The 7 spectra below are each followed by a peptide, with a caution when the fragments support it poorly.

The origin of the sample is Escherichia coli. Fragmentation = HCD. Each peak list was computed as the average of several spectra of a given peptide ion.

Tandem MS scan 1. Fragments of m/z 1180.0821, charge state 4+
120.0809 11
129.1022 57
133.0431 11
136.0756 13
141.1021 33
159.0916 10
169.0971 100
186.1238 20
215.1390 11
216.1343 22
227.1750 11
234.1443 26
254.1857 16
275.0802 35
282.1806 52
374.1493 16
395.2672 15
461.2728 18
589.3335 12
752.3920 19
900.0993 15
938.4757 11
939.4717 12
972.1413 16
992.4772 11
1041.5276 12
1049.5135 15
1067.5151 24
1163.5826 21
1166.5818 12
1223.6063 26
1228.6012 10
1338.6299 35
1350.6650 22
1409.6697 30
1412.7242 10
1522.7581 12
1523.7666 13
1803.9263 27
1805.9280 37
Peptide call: SKPPFPATSGAWGKPTC[+57.0215]VNNVETLC[+57.0215]N[+0.9840]VPAILAN[+0.9840]GVEWYQNISK
Est. probability: 0.75
Also possible: SKPPFPATSGAWGKPTC[+57.0215]VNN[+0.9840]VETLC[+57.0215]NVPAILAN[+0.9840]GVEWYQNISK (confidence 0.10)
The doubt is over which residue is modified.
Organism: Escherichia coli
Marked peaks for the first candidate: {"169.0971": "int PA", "129.1022": "y1-H2O", "282.1806": "int PAI", "1338.6299": "y11", "141.1021": "int PA-CO", "1409.6697": "y12", "1803.9263": "y16", "234.1443": "y2", "1223.6063": "y10", "1067.5151": "y8", "216.1343": "b2", "1350.6650": "b25^2+", "1163.5826": "b22^2+", "186.1238": "int GK", "752.3920": "y6", "461.2728": "y4", "972.1413": "b27^3+", "374.1493": "int C[+57.0215]VN", "395.2672": "int PAIL", "1049.5135": "b20^2+", "136.0756": "imm. Y", "1523.7666": "y13 M+1", "1041.5276": "b11", "589.3335": "y5", "1166.5818": "y9", "939.4717": "y7 M+1", "1522.7581": "y13", "938.4757": "y7", "133.0431": "imm. C(cam)", "992.4772": "b19^2+", "120.0809": "imm. F", "227.1750": "int IL", "215.1390": "int TL", "159.0916": "imm. W", "1412.7242": "b14"}

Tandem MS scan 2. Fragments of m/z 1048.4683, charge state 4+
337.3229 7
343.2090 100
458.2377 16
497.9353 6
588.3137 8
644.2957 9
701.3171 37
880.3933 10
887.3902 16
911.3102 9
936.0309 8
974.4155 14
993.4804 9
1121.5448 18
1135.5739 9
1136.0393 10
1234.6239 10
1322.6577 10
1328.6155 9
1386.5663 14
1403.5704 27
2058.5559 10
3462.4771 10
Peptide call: RFDTAAMSIGALSPEAHEALAEAMN[+0.9840]SIGGN[+0.9840]SN[+0.9840]SGEGGEDPAR
Est. probability: 0.60
Marked peaks: {"343.2090": "y3", "701.3171": "y7", "1121.5448": "b11", "458.2377": "y4", "887.3902": "y9", "974.4155": "y10", "1234.6239": "b12", "880.3933": "b8", "1328.6155": "b26-NH3^2+", "644.2957": "y6", "993.4804": "b9"}

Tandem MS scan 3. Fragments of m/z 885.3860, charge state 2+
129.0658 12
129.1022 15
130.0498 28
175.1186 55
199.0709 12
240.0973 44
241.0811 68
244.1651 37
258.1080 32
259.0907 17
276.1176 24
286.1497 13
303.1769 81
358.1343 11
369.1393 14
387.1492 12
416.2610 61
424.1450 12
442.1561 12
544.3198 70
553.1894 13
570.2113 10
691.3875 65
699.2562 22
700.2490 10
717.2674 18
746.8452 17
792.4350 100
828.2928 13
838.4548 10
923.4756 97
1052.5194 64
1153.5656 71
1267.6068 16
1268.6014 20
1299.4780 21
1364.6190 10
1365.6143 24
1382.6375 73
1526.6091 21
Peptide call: [+42.0106]-SEQN[+0.9840]N[+0.9840]TEMTFQIQR
Est. probability: 0.99
Chemical formula: C72H112N20O30S | Calculated monoisotopic mass: 1768.7574 Da | Bond coverage: 13 of 13 | Organism: Escherichia coli | Order not fixed by the main ion series: none
Marked peaks: {"792.4350": "y6", "923.4756": "y7", "303.1769": "y2", "1153.5656": "y9", "544.3198": "y4", "241.0811": "b2-H2O", "691.3875": "y5", "1052.5194": "y8", "416.2610": "y3", "175.1186": "y1", "240.0973": "int EQ-H2O", "258.1080": "int EQ", "130.0498": "b1", "1365.6143": "y11-H2O", "1268.6014": "y10", "259.0907": "b2", "369.1393": "b3-H2O", "286.1497": "y2-NH3", "387.1492": "b3"}

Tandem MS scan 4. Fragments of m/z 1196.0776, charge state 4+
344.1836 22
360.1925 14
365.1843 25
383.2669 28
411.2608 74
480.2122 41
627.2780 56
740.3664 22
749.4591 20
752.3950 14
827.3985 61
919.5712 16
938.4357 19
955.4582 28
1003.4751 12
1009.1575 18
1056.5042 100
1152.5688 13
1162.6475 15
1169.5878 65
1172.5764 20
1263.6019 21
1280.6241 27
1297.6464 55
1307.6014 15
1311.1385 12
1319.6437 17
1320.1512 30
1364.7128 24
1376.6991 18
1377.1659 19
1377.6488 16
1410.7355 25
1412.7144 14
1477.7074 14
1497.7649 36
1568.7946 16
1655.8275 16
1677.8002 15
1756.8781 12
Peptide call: SPLLPQLGLGADYTYSN[+0.9840]GYRDAN[+0.9840]GINSNATSASLQLTQSIFDMSK
Est. probability: 0.60
Also possible: SPLLPQLGLGADYTYSNGYRDAN[+0.9840]GIN[+0.9840]SNATSASLQLTQSIFDMSK (confidence 0.10); SPLLPQLGLGADYTYSN[+0.9840]GYRDANGIN[+0.9840]SNATSASLQLTQSIFDMSK (confidence 0.10); SPLLPQLGLGADYTYSNGYRDAN[+0.9840]GINSN[+0.9840]ATSASLQLTQSIFDMSK (confidence 0.05)
The doubt is over which residue is modified.
Organism: Escherichia coli
Marked peaks for the first candidate: {"1056.5042": "y9", "411.2608": "b4", "1169.5878": "y10", "827.3985": "y7", "627.2780": "y5", "1297.6464": "y11", "480.2122": "y4", "1497.7649": "y13", "1320.1512": "b25^2+", "383.2669": "a4", "955.4582": "y8", "1280.6241": "y11-NH3", "1410.7355": "y12", "365.1843": "y3", "740.3664": "y6", "1263.6019": "b24^2+", "749.4591": "b7", "938.4357": "y8-NH3", "1377.1659": "b26^2+", "1377.6488": "b26^2+ M+1", "919.5712": "b9", "1655.8275": "y15", "1568.7946": "y14", "1677.8002": "b33-NH3^2+", "1162.6475": "b12", "1307.6014": "y25^2+", "1477.7074": "b28^2+", "1152.5688": "y10-NH3", "1756.8781": "y16", "1311.1385": "b25-H2O^2+"}

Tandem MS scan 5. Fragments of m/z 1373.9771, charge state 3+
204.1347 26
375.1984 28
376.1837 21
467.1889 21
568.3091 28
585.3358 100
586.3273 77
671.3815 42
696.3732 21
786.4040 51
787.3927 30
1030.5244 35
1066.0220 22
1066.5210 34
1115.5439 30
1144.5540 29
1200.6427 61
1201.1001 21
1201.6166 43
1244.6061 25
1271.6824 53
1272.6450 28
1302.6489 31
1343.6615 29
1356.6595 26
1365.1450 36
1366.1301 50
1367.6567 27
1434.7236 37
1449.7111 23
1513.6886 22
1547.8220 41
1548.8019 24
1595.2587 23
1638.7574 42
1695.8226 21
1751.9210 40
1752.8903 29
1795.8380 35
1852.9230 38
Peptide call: SNGDGVGGSISYEYEGFGIVGAYGAADRTN[+0.9840]LQEAQPLGNGK
Est. probability: 0.60
Also possible: SNGDGVGGSISYEYEGFGIVGAYGAADRTNLQEAQPLGN[+0.9840]GK (confidence 0.25)
The doubt is over which residue is modified.
Organism: Escherichia coli
Marked peaks for the first candidate: {"585.3358": "y6", "1201.6166": "y24^2+ M+1", "1638.7574": "y31^2+", "1795.8380": "y35^2+", "1066.5210": "y21^2+", "375.1984": "y4", "568.3091": "y6-NH3", "1367.6567": "y27^2+", "204.1347": "y2", "1595.2587": "y30^2+", "1513.6886": "y29^2+", "696.3732": "y7-NH3", "1201.1001": "y24^2+", "1695.8226": "y16-NH3"}

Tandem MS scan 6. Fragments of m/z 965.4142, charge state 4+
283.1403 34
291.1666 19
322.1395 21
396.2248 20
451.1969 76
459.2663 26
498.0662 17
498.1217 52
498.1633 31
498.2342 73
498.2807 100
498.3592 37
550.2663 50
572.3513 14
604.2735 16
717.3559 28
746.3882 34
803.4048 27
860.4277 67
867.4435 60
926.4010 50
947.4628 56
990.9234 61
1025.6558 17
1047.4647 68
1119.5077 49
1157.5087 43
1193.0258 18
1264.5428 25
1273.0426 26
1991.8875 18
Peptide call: SAYPGQITSN[+0.9840]M[+15.9949]FC[+57.0215]AGYLEGGKDSC[+57.0215]QGDSGGPVVC[+57.0215]SGK
Est. probability: 0.90
Chemical formula: C159H244N44O60S4 | Calculated monoisotopic mass: 3857.6277 Da | Bond coverage: 17 of 36 | Order not fixed by the main ion series: S1-Y3, P4-Q6, T8-F12, G15-Y16, G19-Q25, G26-D27, P31-V32, S35-K37
Marked peaks: {"451.1969": "y4", "1047.4647": "y21^2+", "860.4277": "y9", "990.9234": "y20^2+", "947.4628": "y10", "550.2663": "y5", "926.4010": "y19^2+", "1119.5077": "y12", "1157.5087": "y23^2+", "746.3882": "y7", "283.1403": "int PGQ", "717.3559": "b7", "803.4048": "y8", "1273.0426": "y25^2+", "322.1395": "b3", "396.2248": "int PGQI", "291.1666": "y3", "1193.0258": "y24^2+", "604.2735": "b6"}

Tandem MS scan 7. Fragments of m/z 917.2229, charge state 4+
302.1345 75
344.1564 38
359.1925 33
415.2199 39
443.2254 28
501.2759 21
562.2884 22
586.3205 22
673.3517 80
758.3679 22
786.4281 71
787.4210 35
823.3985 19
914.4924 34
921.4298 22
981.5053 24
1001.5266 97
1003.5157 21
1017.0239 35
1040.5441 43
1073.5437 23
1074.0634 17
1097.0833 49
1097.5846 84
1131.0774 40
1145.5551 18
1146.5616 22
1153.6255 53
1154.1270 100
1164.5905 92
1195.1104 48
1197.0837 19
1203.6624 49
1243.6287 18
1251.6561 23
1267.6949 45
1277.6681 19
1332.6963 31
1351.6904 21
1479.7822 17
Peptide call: SDVLFNFN[+0.9840]KATLKPEGQAALDQLYSQLSNLDPK
Est. probability: 0.80
Also possible: SDVLFN[+0.9840]FNKATLKPEGQAALDQLYSQLSNLDPK (confidence 0.15)
The doubt is over which residue is modified.
Organism: Escherichia coli
Marked peaks for the first candidate: {"1001.5266": "y9", "1164.5905": "y10", "673.3517": "y6", "302.1345": "b3", "786.4281": "y7", "1195.1104": "b22^2+", "1131.0774": "b21^2+", "415.2199": "b4", "1017.0239": "b19^2+", "787.4210": "y7 M+1", "914.4924": "y8", "359.1925": "y3", "443.2254": "int QLSN", "981.5053": "b18^2+", "1251.6561": "b23^2+", "562.2884": "b5", "586.3205": "y5", "1351.6904": "b12", "823.3985": "b7", "1277.6681": "y11", "1479.7822": "b13"}